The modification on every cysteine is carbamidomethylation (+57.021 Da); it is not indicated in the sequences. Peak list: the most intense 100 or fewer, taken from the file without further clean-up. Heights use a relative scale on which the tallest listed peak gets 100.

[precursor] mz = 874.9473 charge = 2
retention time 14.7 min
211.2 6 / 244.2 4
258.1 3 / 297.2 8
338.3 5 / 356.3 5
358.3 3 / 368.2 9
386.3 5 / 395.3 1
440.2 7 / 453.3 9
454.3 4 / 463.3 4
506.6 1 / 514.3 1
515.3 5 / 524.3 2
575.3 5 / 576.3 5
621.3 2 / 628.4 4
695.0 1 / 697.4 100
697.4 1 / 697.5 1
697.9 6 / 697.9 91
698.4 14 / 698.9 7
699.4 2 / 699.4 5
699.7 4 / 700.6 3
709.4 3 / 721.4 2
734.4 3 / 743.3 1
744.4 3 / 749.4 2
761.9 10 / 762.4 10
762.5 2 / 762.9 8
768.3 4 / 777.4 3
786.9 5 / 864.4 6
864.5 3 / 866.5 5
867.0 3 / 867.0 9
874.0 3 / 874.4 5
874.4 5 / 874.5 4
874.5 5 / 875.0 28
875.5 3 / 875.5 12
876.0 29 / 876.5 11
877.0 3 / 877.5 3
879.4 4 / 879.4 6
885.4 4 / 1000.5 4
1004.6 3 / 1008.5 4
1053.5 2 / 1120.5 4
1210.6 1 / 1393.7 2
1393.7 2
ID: IIEPPAQDPCLEAAPK
Match probability: 99%
Monoisotopic mass: 1747.8815 Da; Intensity explained: 33%; Protein match: Probable ferric reductase transmembrane component 8 (FRE8, Q12209); Position in protein: 583-598
Fragment matches: {"244.2": "y2", "297.2": "y3-18", "338.3": "b3-18", "356.3": "b3", "368.2": "y4-18", "386.3": "y4", "453.3": "b4", "515.3": "y5", "621.3": "b6", "628.4": "y6", "697.4": "y13(2+)", "749.4": "b7", "761.9": "y14(2+)", "864.4": "b8", "885.4": "y8", "1000.5": "y9", "1393.7": "y13"}

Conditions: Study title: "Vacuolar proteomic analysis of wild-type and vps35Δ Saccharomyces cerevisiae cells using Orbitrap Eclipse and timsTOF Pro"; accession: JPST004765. Sample: Saccharomyces cerevisiae. Experimental condition: strain: BY4741; material: isolated vacuoles; genotype: vps35 deletion; time: stationary phase. The enzyme used for digestion was trypsin. Low-resolution MS/MS; allow 0.5 m/z on fragment masses.